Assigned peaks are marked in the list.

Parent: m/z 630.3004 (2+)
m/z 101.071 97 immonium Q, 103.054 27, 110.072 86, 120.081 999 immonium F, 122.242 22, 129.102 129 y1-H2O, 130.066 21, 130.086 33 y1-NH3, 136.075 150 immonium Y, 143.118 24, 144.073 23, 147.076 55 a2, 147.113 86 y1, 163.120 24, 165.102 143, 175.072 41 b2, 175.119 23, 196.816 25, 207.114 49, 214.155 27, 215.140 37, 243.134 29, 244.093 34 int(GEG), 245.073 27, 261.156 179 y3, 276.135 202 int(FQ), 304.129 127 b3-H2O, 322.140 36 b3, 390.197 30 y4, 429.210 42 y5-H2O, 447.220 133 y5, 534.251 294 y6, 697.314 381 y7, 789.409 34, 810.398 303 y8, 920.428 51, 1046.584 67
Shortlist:
- SSFQIYSGEGGK (firm, 99%)
Modified residues: none
Molecular formula: C55H82N14O20
Monoisotopic mass: 1258.5830 Da
Bonds covered: 9 of 11
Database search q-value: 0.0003
Protein match: L-lactate permease (TPE_1251, S6A3P1)
Precursor neutral mass: 1258.586 Da
Order not fixed by the main ion series: none

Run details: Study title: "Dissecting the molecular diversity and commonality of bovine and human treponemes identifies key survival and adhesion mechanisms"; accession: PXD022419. The sample: organism: Treponema pedis; material: cell pellet. The enzyme used for digestion was trypsin. Spectra from Q Exactive.